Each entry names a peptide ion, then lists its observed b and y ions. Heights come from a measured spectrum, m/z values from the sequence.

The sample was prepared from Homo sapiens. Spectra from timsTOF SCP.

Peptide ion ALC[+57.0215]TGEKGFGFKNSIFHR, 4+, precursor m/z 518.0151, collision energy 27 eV
x:312.178 height:76 ion:y2
x:330.185 height:43 ion:y5 2+
x:345.159 height:23 ion:b3
x:387.206 height:26 ion:y6 2+
x:409.197 height:32 ion:b8 2+
x:451.254 height:53 ion:y7 2+
x:459.246 height:16 ion:y3
x:511.242 height:18 ion:b10 2+
x:524.788 height:34 ion:y8 2+
x:553.299 height:30 ion:y9 2+
x:572.330 height:100 ion:y4
x:655.344 height:61 ion:y11 2+
x:659.362 height:44 ion:y5
x:719.391 height:28 ion:y12 2+
x:749.361 height:65 ion:b14 2+
x:773.405 height:50 ion:y6
x:812.423 height:13 ion:y14 2+
x:862.947 height:29 ion:y15 2+
x:901.500 height:36 ion:y7
x:942.962 height:31 ion:y16 2+

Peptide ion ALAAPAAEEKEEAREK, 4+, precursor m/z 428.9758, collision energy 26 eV
x:256.166 height:19 ion:b3
x:276.155 height:39 ion:y2
x:381.193 height:22 ion:y6 2+
x:445.241 height:39 ion:y7 2+
x:503.294 height:53 ion:y4
x:574.283 height:56 ion:y9 2+
x:609.802 height:43 ion:y10 2+
x:632.336 height:20 ion:y5
x:645.320 height:100 ion:y11 2+
x:693.847 height:56 ion:y12 2+
x:761.379 height:45 ion:y6
x:889.474 height:29 ion:y7
x:1147.559 height:30 ion:y9

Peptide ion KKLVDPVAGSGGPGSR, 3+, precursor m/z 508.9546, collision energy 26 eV
x:319.172 height:40 ion:y3
x:341.218 height:60 ion:b6 2+
x:416.225 height:50 ion:y4
x:426.271 height:85 ion:b8 2+
x:454.782 height:71 ion:b9 2+
x:469.350 height:23 ion:b4
x:473.247 height:38 ion:y5
x:498.298 height:75 ion:b10 2+
x:526.809 height:54 ion:b11 2+
x:530.268 height:39 ion:y6
x:584.377 height:45 ion:b5
x:617.300 height:33 ion:y7
x:674.322 height:79 ion:y8
x:681.429 height:58 ion:b6
x:745.359 height:100 ion:y9
x:780.498 height:49 ion:b7
x:844.427 height:38 ion:y10
x:851.535 height:16 ion:b8
x:908.556 height:17 ion:b9
x:941.480 height:42 ion:y11

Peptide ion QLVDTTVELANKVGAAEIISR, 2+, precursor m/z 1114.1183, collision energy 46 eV
x:262.151 height:100 ion:y2
x:915.526 height:78 ion:y9
x:999.536 height:53 ion:b9
x:1043.621 height:46 ion:y10
x:1070.573 height:85 ion:b10
x:1470.828 height:20 ion:y14